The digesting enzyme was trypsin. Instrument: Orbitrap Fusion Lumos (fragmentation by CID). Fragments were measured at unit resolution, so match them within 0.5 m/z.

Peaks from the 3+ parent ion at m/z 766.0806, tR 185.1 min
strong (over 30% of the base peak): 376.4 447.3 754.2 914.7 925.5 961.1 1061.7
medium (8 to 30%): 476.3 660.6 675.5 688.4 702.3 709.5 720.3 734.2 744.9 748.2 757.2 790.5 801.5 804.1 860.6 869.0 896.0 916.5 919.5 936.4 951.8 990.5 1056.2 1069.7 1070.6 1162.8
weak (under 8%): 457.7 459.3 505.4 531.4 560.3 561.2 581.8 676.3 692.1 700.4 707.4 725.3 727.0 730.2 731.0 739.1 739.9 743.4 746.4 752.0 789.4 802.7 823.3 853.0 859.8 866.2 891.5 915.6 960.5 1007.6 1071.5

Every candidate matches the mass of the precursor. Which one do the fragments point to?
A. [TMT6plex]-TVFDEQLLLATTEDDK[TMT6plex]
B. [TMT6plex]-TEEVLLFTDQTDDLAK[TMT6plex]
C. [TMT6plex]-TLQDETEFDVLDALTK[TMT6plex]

Answer: B ([TMT6plex]-TEEVLLFTDQTDDLAK[TMT6plex]). Number of matched b and y ions: 5 for A, 13 for B and 1 for C.

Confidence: confident
Marked peaks: y(1) = 376.4; y(2) = 447.3; y(4) = 675.5; y(5) = 790.5; y(6) = 891.5; y(10)(2+) = 692.1; b(4) = 688.4; b(5) = 801.5; b(6) = 914.7; b(7) = 1061.7; b(8) = 1162.8; b(11)(2+) = 754.2; b(13)(2+) = 869.0; b(14)(2+) = 925.5; b(15)(2+) = 961.1; b(14)-H2O(2+) = 916.5; y(4)+i = 676.3; b(5)+i = 802.7; b(6)+i = 915.6